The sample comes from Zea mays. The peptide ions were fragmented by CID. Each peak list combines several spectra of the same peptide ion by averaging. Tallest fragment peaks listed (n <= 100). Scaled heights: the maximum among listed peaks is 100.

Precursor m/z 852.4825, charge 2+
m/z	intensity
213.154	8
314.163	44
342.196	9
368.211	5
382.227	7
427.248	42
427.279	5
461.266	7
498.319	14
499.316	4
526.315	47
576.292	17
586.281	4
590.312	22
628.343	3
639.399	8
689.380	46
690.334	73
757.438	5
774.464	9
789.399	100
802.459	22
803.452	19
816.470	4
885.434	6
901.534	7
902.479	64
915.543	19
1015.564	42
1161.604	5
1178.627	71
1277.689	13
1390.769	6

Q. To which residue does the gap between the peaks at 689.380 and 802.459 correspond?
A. The distance between the peaks is 113.079, which fits the residue mass of leucine or isoleucine (L/I), 113.084.

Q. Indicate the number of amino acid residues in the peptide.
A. 15 residues long.

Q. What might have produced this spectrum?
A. ALELVYLLVNDTNVK
P(correct): 99%

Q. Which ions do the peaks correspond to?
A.
213.154 → int LV
314.163 → b3
342.196 → int ELV
427.248 → b4
461.266 → y4
498.319 → a5
499.316 → a5+i
526.315 → b5
576.292 → y5
689.380 → b6
690.334 → y6
774.464 → a7
789.399 → y7
802.459 → b7
803.452 → b7+i
902.479 → y8
915.543 → b8
1015.564 → y9
1161.604 → y10-17
1178.627 → y10
1277.689 → y11
1390.769 → y12

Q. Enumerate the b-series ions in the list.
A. b3, b4, b5, b6, b7 and b8.

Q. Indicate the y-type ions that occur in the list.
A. y4, y5, y6, y7, y8, y9, y10, y11 and y12.

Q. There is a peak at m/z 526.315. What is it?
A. The peak at m/z 526.315 is the ion b5, which here means the first 5 residues (ALELV), charge 1+.

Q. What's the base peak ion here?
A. m/z 789.399 is identified as y7, representing the last 7 residues (VNDTNVK), charge 1+.